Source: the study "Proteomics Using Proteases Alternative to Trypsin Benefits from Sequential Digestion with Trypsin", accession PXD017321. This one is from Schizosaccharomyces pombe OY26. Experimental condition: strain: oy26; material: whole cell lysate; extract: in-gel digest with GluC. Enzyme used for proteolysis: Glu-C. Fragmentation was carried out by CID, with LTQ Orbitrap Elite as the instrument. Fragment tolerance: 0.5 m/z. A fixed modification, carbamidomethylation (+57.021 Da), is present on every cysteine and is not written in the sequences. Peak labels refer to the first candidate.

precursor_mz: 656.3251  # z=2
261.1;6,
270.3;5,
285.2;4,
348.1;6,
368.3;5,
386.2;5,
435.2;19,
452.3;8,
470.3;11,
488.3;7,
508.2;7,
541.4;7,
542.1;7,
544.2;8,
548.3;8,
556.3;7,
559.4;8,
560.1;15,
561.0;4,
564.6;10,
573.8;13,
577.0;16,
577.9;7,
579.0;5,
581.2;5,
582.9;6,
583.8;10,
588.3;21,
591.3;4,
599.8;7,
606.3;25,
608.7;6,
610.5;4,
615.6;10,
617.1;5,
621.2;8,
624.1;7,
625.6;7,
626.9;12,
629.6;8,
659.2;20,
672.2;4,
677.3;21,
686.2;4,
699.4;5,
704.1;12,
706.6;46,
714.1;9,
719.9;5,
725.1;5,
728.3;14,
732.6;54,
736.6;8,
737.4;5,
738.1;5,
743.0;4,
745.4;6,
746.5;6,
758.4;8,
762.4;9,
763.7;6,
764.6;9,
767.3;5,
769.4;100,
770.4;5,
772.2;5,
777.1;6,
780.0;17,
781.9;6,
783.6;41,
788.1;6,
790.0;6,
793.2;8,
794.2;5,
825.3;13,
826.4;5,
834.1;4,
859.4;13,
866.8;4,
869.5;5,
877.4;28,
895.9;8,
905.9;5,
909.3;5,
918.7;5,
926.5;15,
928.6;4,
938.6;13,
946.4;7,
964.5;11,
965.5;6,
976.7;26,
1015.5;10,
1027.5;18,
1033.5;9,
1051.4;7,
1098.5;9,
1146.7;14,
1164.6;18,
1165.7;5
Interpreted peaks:
261.1 → y_2
348.1 → y_3
435.2 → y_4
548.3 → y_5
706.6 → y_7
926.5 → y_9
1027.5 → y_10
1098.5 → y_11
285.2 → b_4
386.2 → b_5
606.3 → b_7
677.3 → b_8
877.4 → b_10
964.5 → b_11
1051.4 → b_12
1164.6 → b_13
368.3 → b_5-18
588.3 → b_7-18
659.2 → b_8-18
859.4 → b_10-18
1033.5 → b_12-18
1146.7 → b_13-18
965.5 → b_11 isotope
1165.7 → b_13 isotope
Top hit: GGVATGYASLSSIE
Probability: 0.99
Molecular formula: C56H90N14O22; Matched intensity: 31%; Bond coverage: 10 of 13; Source protein: Glutathione synthetase large chain (gsa1, P35669); Location: 482-495; Protein's organism: Schizosaccharomyces pombe